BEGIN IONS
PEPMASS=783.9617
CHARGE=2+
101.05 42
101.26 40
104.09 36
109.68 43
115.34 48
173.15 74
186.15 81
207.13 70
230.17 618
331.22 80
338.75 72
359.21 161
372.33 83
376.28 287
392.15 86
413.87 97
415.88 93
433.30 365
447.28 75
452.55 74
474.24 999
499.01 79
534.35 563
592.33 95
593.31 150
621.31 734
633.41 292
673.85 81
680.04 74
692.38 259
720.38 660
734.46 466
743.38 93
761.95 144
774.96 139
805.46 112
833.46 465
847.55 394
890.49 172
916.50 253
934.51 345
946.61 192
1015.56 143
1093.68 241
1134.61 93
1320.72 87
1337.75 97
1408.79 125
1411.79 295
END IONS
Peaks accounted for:
474.24: b2+
621.31: b3+
720.38: b4+
230.17: intact tag
534.35: y3+
734.46: y5+
833.46: b5+
847.55: y6+
433.30: y2+
934.51: b6+
633.41: y4+
376.28: y1+
692.38: a4+
916.50: b6-H2O+
1093.68: y8+
946.61: y7+
359.21: b1+
593.31: a3+
1015.56: b7-H2O+
774.96: parent-H2O++
805.46: a5+
1134.61: b8+
331.22: a1+
Candidates:
#1 [TMT6plex]-EDFVLTVTGK[TMT6plex] (confidence 0.99)
PTMs: a TMT 6/10/11-plex tag on the N-terminus and a TMT 6/10/11-plex tag on K10
Formula: C66[13C]8H121N13[15N]2O21
Mass error: +1.1 ppm
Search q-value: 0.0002
Neutral mass: 1565.909 Da
Residues the ladder does not order: none

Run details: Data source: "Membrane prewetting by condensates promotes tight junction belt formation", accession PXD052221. Source species: Canis lupus familiaris. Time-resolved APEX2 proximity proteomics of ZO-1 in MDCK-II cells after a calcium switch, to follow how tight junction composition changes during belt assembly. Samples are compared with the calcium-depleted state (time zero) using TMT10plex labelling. The sample: strain: MDCK-II. Digest: trypsin. MS used: Orbitrap Fusion Lumos.